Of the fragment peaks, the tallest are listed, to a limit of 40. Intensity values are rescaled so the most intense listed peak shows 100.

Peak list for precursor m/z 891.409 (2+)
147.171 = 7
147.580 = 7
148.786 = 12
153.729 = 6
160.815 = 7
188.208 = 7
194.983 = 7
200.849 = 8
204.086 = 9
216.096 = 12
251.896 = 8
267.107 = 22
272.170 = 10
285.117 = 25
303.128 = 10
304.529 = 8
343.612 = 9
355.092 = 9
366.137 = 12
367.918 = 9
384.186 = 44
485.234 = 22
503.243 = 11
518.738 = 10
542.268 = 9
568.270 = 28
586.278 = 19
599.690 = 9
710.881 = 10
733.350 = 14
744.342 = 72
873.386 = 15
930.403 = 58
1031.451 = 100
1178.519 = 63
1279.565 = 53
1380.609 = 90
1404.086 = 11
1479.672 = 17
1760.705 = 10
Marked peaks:
ion	m/z
y2 +PR	272.17
y6	744.34
y7 +E	873.39
y8 +G	930.40
y9 +T	1031.45
y10 +F	1178.52
y11 +T	1279.57
y12 +T	1380.61
y13 +V	1479.67
b2 +[+57.0215]-AS	216.10
b3 +S	303.13
b5 +VT	503.24
b3-H2O	285.12
b4-H2O	384.19
b5-H2O	485.23
b6-H2O	586.28
b7-H2O	733.35
Ranked matches:
* [+57.0215]-ASSVTTFTGEPNTC[+57.0215]PR	70%

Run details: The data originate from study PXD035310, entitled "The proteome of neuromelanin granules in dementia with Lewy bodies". The biological material was derived from Homo sapiens. Proteolysis: trypsin. Instrument: Orbitrap Fusion Lumos (fragmentation by HCD).